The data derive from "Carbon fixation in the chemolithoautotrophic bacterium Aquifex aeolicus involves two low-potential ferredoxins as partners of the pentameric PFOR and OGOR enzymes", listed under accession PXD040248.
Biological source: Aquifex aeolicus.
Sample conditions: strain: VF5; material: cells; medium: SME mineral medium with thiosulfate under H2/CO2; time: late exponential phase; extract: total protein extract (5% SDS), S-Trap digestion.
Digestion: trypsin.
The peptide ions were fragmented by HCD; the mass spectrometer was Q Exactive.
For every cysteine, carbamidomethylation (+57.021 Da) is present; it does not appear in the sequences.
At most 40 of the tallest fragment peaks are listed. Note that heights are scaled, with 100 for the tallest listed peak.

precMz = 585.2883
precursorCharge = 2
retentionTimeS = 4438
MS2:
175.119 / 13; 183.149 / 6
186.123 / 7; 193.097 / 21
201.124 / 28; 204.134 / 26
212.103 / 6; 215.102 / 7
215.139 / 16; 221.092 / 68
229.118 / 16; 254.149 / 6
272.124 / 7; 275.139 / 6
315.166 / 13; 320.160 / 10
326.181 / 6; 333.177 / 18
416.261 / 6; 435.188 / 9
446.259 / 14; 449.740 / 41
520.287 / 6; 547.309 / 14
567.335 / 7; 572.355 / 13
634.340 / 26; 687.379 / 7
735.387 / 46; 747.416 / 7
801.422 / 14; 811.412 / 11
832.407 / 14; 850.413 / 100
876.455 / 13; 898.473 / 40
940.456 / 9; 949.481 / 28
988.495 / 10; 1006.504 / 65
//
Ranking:
* YGVDTSTLEGK (99%)
Chemical formula: C50H80N12O20 | Monoisotopic mass: 1168.5612 Da | Precursor mass error: +0.7 ppm | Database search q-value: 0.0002 | Source protein: Uncharacterized protein aq_1369 (aq_1369, O67381) | Observed mass: 1168.562 Da | Termini: one end was not made by the enzyme
Marked peaks:
186.123 y2-H2O
193.097 a2
204.134 y2
215.102 internal VD
215.139 internal TL
221.092 b2
272.124 internal GVD
315.166 y3-H2O
320.160 b3
333.177 y3
435.188 b4
446.259 y4
547.309 y5
634.340 y6
735.387 y7
832.407 y8-H2O
850.413 y8
949.481 y9
988.495 y10-H2O
1006.504 y10